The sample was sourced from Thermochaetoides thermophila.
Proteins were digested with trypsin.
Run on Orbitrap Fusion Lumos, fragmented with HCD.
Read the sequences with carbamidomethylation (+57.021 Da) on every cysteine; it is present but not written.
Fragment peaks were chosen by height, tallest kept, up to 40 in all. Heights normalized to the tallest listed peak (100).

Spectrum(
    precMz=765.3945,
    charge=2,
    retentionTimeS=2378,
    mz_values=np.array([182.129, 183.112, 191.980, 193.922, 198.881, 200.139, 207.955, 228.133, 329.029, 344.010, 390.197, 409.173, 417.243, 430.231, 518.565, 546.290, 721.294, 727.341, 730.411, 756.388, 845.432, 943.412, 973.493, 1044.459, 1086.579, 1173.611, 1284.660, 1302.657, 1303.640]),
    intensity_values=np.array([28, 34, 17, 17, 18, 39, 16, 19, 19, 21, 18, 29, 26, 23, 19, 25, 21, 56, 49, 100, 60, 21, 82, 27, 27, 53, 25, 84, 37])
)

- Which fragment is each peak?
  a2 at 200.139, b2 at 228.133, y3 at 417.243, y4 at 546.290, y6 at 730.411, parent-H2O^2+ at 756.388, y7 at 845.432, y8 at 973.493, y9 at 1086.579, y10 at 1173.611, y11-H2O at 1284.660, y11 at 1302.657

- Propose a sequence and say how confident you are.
  QVESLQDAIELER - almost certain